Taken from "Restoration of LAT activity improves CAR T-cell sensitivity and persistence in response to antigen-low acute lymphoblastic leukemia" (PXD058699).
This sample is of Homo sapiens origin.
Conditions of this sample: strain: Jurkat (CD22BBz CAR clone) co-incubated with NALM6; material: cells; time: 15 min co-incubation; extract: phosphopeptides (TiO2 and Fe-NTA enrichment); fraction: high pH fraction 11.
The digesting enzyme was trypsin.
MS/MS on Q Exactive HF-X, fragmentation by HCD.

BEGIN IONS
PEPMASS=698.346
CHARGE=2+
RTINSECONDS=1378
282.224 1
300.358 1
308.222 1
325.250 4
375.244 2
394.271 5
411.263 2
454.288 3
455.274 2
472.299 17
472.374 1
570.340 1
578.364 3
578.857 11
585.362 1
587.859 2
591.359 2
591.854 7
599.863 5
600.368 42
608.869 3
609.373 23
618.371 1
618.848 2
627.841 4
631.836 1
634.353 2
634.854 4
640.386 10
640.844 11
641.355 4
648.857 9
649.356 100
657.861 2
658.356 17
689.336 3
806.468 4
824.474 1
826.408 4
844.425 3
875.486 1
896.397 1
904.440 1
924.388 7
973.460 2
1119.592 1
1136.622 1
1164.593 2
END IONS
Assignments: b2-NH3 308.222; b2 325.250; y3 375.244; b3-H3PO4 394.271; y4-H2O 454.288; y4-NH3 455.274; y4 472.299; y6 640.386; parent-H3PO4++ 649.356; parent-H2O++ 689.336; y8-H3PO4 806.468; b7-H3PO4 826.408; a7 896.397; y8 904.440; b7 924.388; y9-H3PO4 973.460
Candidate sequences:
1) R(+6)R(+6)S(ph)PS(ph)PAPPPR(+6) (99%)
Modified residues: a heavy SILAC label on R1, a heavy SILAC label on R2, phosphorylation on S3, phosphorylation on S5 and a heavy SILAC label on R11; Chemical formula: C34[13C]18H90N20O20P2; Calculated monoisotopic mass: 1394.6719 Da; Intensity explained: 49%; Organism: Homo sapiens; Precursor neutral mass: 1394.677 Da; Order taken from the database: P4-S5, P6-A7, P9-R11